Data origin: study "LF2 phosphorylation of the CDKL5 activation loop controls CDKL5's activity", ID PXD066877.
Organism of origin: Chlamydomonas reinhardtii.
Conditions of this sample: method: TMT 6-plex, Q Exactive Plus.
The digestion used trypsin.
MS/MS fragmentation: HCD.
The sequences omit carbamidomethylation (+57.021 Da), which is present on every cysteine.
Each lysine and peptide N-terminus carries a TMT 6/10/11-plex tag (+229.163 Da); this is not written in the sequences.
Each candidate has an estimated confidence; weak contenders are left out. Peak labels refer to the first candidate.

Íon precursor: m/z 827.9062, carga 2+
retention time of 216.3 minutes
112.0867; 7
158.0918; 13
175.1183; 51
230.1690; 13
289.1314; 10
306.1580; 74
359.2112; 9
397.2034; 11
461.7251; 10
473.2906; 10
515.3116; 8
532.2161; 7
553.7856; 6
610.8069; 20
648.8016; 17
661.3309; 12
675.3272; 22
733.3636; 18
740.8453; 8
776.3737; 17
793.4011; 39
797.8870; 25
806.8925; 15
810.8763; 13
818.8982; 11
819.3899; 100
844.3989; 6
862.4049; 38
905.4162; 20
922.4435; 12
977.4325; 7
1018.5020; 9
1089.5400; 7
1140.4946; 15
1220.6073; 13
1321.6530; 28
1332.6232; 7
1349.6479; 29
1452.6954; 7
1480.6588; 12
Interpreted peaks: {"175.1183": "y1 +R", "306.1580": "y2 +M", "733.3636": "y6", "862.4049": "y7 +E", "977.4325": "y8 +D", "1140.4946": "y9 +Y", "648.8016": "y10 2+ +R", "359.2112": "b1 +E", "515.3116": "b2 +R", "793.4011": "b4 +YD", "922.4435": "b5 +E", "461.7251": "b5 2+", "553.7856": "b7 2+ +IA", "1220.6073": "b8 +N", "610.8069": "b8 2+", "1349.6479": "b9 +E", "675.3272": "b9 2+", "740.8453": "b10 2+ +M", "158.0918": "y1-NH3", "289.1314": "y2-NH3", "532.2161": "y4-NH3", "844.3989": "y7-H2O", "776.3737": "b4-NH3", "905.4162": "b5-NH3", "1018.5020": "b6-NH3", "1089.5400": "b7-NH3", "1332.6232": "b9-NH3", "1321.6530": "a9", "818.8982": "prec-H2O 2+", "819.3899": "prec-NH3 2+", "112.0867": "imm R-NH3", "230.1690": "whole tag"}
ID: ERYDEIANEMR [high, 99%]
Monoisotopic mass: 1653.7984 Da
Matched intensity: 86%
Cleavages seen: 9 of 10
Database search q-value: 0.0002
Observed mass: 1653.798 Da
Order not fixed by the main ion series: I6-A7